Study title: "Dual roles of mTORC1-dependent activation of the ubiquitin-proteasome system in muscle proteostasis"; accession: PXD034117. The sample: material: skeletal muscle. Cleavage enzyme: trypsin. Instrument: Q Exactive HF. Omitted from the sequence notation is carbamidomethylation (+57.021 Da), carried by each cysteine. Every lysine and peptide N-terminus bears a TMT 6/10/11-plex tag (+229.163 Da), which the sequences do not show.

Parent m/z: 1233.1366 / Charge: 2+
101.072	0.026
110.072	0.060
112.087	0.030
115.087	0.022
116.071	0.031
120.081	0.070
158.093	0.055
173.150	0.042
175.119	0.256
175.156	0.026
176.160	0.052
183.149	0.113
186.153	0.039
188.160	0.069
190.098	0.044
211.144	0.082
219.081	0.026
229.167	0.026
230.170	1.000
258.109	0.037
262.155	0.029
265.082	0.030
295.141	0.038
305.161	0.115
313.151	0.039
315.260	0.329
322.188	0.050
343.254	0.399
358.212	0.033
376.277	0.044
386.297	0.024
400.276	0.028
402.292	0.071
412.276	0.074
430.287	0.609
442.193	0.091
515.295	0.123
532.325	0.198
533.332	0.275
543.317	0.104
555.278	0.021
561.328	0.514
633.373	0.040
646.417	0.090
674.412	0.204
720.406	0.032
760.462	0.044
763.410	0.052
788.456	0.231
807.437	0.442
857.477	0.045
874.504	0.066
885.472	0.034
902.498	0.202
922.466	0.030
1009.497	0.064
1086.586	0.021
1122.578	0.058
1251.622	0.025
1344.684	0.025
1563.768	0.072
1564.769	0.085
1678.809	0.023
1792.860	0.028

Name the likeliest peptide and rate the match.
ISMINNPSQEISDSSTPIFR
Probability: 0.99

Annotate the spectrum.
immonium Q at 101.07, immonium R-NH3 at 112.09, immonium F at 120.08, y1-NH3 at 158.09, y1 at 175.12, internal-PI-CO at 183.15, internal-PI at 211.14, internal-SM at 219.08, whole tag at 230.17, internal-QE at 258.11, internal-PSQ-H2O at 295.14, y2-NH3 at 305.16, internal-PSQ at 313.15, a1 at 315.26, y2 at 322.19, b1 at 343.25, internal-PIF at 358.21, a2 at 402.29, b2-H2O at 412.28, b2 at 430.29, internal-PSQE at 442.19, y4-NH3 at 515.30, y4 at 532.33, a3 at 533.33, b3-H2O at 543.32, internal-PSQEI at 555.28, b3 at 561.33, y5 at 633.37, a4 at 646.42, b4 at 674.41, y6 at 720.41, a5 at 760.46, b5 at 788.46, y7 at 807.44, a6 at 874.50, b6-NH3 at 885.47, b6 at 902.50, y8 at 922.47, y9 at 1009.50, b8 at 1086.59, y10 at 1122.58, y11 at 1251.62, y14 at 1563.77, y14 iso1 at 1564.77